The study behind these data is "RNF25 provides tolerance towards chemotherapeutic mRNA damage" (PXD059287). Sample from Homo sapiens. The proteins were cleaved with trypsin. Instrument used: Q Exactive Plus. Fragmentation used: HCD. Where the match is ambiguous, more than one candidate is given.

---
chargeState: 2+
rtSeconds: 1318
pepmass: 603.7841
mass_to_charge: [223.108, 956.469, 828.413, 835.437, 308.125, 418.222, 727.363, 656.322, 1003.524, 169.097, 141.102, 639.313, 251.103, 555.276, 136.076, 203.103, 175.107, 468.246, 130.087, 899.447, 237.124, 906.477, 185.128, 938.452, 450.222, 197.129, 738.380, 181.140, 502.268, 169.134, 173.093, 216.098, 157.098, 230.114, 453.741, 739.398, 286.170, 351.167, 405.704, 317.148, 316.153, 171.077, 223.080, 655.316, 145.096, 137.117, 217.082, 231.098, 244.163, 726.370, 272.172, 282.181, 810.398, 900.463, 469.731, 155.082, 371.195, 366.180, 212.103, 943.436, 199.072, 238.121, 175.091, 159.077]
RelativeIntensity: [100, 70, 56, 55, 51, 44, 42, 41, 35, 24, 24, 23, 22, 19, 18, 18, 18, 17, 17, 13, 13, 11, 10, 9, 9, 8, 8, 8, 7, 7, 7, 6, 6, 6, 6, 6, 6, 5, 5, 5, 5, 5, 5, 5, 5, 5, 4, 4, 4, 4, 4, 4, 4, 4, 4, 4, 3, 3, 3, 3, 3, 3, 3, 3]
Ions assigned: [(185.128, "y1 +R[Label:13C(6)15N(4)]"), (371.195, "y3 +GE"), (468.246, "y4 +P"), (555.276, "y5 +S"), (656.322, "y6 +T"), (727.363, "y7 +A"), (828.413, "y8 +T"), (899.447, "y9 +A"), (956.469, "y10 +G"), (251.103, "b2 +SY"), (308.125, "b3 +G"), (810.398, "y8-H2O"), (405.704, "y8-H2O++"), (938.452, "y10-H2O"), (469.731, "y10-H2O++"), (223.108, "a2"), (145.096, "int AT-CO"), (155.082, "int PG"), (173.093, "int AT"), (212.103, "int GAT-H2O"), (230.114, "int GAT"), (136.076, "Y immonium")]
Proposed sequence: SYGATATSPGER[Label:13C(6)15N(4)]
Estimated probability: 0.99
PTMs: a heavy SILAC label on R12; Error: -1.3 ppm; Bonds covered: 9 of 11; Neutral mass: 1205.554 Da; Order taken from the database: S1-Y2, G10-E11